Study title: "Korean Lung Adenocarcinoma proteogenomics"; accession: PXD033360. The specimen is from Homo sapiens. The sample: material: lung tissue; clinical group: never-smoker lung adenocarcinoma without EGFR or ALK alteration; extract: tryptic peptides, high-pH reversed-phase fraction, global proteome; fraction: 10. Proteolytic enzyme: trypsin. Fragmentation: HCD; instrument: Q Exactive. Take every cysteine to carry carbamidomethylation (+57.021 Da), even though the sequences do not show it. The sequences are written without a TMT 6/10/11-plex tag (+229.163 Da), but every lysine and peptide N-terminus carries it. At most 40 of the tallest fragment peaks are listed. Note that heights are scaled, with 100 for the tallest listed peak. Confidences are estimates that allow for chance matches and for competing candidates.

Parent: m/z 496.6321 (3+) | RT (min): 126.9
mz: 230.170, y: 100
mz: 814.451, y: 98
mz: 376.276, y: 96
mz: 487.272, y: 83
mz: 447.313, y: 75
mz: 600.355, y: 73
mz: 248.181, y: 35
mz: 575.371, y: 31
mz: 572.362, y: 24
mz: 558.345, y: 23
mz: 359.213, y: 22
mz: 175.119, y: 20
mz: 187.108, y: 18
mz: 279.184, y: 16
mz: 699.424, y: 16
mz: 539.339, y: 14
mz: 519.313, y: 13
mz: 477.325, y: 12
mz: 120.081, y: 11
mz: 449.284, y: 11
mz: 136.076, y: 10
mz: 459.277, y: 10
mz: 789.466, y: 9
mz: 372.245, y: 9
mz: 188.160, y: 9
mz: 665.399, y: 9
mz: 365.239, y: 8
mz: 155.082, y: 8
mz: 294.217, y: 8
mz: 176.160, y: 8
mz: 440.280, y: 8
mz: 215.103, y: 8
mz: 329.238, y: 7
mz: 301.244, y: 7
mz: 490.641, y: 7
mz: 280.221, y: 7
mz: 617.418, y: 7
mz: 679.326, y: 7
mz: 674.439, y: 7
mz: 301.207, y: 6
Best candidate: EQLVDVQAK (near certain, 99%)
PTMs: only the fixed ones | Molecular formula: C60[13C]8H116N14[15N]2O20 | Cleavages seen: 8 of 8 | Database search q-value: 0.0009 | Source protein: Hexokinase HKDC1 (HKDC1, Q2TB90) | Position in protein: 482-490 | Species: Homo sapiens | Precursor neutral mass: 1486.874 Da | Residues whose order the peaks leave open: none
Peak labels: internal-VD-CO 187.108, internal-VD 215.103, intact tag 230.170, b1 359.213, y1 376.276, y2 447.313, a2 459.277, b2 487.272, y3-NH3 558.345, a3 572.362, y3 575.371, b3 600.355, y4 674.439, b4 699.424, y5 789.466, b5 814.451